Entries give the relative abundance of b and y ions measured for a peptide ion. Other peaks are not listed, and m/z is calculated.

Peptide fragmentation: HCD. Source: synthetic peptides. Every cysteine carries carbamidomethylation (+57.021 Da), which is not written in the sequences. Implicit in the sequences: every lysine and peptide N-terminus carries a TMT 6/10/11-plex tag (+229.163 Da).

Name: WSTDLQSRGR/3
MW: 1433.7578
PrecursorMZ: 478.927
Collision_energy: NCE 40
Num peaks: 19
175.119 23 y1
232.140 16 y2
238.140 6 y4++
302.170 6 y5++
358.712 98 y6++
416.250 23 b1
466.749 4 y8++
475.274 10 y4
503.282 23 b2
510.265 14 y9++
602.320 2 b8++
604.329 15 b3
716.416 7 y6
719.356 100 b4
831.443 3 y7
832.440 7 b5
932.491 2 y8
960.499 5 b6
1019.523 6 y9

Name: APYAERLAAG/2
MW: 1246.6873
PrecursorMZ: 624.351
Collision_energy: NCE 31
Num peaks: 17
147.076 5 y2
218.114 2 y3
301.207 100 b1
331.198 1 y4
398.260 1 b2
459.256 26 b6++
474.251 7 y9++
487.299 14 y5
515.798 7 b7++
551.316 12 b8++
561.323 11 b3
586.835 16 b9++
632.361 20 b4
687.378 5 y7
761.403 11 b5
850.442 4 y8
947.495 76 y9

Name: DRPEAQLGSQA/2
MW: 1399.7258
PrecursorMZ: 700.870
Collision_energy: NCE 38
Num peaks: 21
218.114 20 y2
305.146 7 y3
345.197 30 b1
362.167 3 y4
399.719 18 b5++
463.748 100 b6++
475.251 3 y5
501.298 21 b2
520.290 32 b7++
548.801 70 b8++
592.317 42 b9++
598.351 1 b3
656.346 23 b10++
727.394 14 b4
798.431 10 b5
900.442 1 y9
926.489 23 b6
1039.573 8 b7
1056.543 7 y10
1096.595 10 b8
1183.627 6 b9

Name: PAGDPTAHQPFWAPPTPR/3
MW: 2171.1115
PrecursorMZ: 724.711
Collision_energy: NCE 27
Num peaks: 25
175.119 1 y1
272.172 2 y2
398.260 1 b2
470.272 2 y4
488.756 34 b8++
534.785 6 y9++
552.785 100 b9++
567.325 27 y5
570.308 53 b4
598.814 2 y10++
601.312 3 b10++
638.362 11 y6
667.344 5 y11++
674.846 8 b11++
767.886 4 b12++
768.409 7 b6
801.912 20 y14++
803.404 15 b13++
824.441 8 y7
839.446 19 b7
971.510 3 y8
976.505 6 b8
1068.562 51 y9
1104.564 4 b9
1196.621 4 y10

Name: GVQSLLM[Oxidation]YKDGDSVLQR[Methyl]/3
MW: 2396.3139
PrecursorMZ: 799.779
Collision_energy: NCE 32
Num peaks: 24
189.135 100 y1
287.192 11 b1
317.193 6 y2
386.260 28 b2
430.277 6 y3
514.319 23 b3
601.351 22 b4
616.378 94 y5
630.859 13 y9++
712.391 33 y10++
714.435 25 b5
747.941 22 b9++
788.426 95 y7
805.455 65 b10++
827.519 26 b6
891.479 55 b12++
903.453 27 y8
934.995 10 b13++
942.509 10 y14++
974.554 15 b7
984.529 18 b14++
1006.538 10 y15++
1041.071 18 b15++
1105.101 23 b16++

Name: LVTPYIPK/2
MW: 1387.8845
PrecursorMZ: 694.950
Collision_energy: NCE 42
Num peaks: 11
343.254 52 b1
376.276 13 y1
442.323 36 b2
473.328 100 y2
543.370 25 b3
586.413 6 y3
749.476 1 y4
803.486 11 b5
846.529 7 y5
916.570 4 b6
947.576 2 y6